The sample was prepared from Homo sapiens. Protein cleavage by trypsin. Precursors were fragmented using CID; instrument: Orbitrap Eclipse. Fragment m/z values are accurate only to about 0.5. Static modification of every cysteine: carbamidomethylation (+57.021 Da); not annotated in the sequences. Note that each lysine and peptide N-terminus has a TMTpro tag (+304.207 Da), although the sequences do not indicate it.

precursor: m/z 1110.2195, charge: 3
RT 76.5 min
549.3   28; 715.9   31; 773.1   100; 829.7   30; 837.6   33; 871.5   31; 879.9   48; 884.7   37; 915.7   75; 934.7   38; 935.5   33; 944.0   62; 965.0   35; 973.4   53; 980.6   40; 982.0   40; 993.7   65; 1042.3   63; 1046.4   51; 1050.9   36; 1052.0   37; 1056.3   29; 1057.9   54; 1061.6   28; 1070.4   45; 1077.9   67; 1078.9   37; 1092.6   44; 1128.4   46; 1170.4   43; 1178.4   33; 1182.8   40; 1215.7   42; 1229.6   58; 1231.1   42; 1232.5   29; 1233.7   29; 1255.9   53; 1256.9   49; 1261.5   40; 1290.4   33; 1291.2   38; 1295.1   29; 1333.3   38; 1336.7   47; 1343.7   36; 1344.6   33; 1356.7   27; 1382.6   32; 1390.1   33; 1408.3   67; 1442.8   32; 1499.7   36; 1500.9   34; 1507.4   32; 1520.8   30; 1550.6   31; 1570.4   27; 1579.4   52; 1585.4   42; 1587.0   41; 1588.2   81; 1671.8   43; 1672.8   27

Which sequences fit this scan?
1) NMKDEGFNITAGVDEETGFVYGGNR [near certain, 99%]

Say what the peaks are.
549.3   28 b4++ or y5-NH3; 715.9   31 b7++; 773.1   100 b8++; 829.7   30 b9++; 837.6   33 ?; 871.5   31 ?; 879.9   48 ?; 884.7   37 ?; 915.7   75 b11++; 934.7   38 ?; 935.5   33 ?; 944.0   62 b12++; 965.0   35 ?; 973.4   53 ?; 980.6   40 ?; 982.0   40 ?; 993.7   65 b13++; 1042.3   63 ?; 1046.4   51 ?; 1050.9   36 ?; 1052.0   37 y20++; 1056.3   29 ?; 1057.9   54 ?; 1061.6   28 ?; 1070.4   45 ?; 1077.9   67 ?; 1078.9   37 ?; 1092.6   44 ?; 1128.4   46 ?; 1170.4   43 ?; 1178.4   33 ?; 1182.8   40 ?; 1215.7   42 ?; 1229.6   58 ?; 1231.1   42 b17++; 1232.5   29 ?; 1233.7   29 ?; 1255.9   53 ?; 1256.9   49 ?; 1261.5   40 ?; 1290.4   33 ?; 1291.2   38 ?; 1295.1   29 ?; 1333.3   38 ?; 1336.7   47 ?; 1343.7   36 y12; 1344.6   33 y12 M+1; 1356.7   27 ?; 1382.6   32 b20++; 1390.1   33 y23++; 1408.3   67 ?; 1442.8   32 y13; 1499.7   36 y14; 1500.9   34 ?; 1507.4   32 ?; 1520.8   30 b23++; 1550.6   31 ?; 1570.4   27 ?; 1579.4   52 ?; 1585.4   42 ?; 1587.0   41 ?; 1588.2   81 ?; 1671.8   43 y16; 1672.8   27 y16 M+1

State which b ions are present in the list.
b7, b8, b9, b11, b12, b13, b17, b20 and b23.

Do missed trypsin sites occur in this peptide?
Number missed: 1, directly after K3.

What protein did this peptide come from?
Glycogen debranching enzyme (AGL, P35573), residues 1229 to 1253.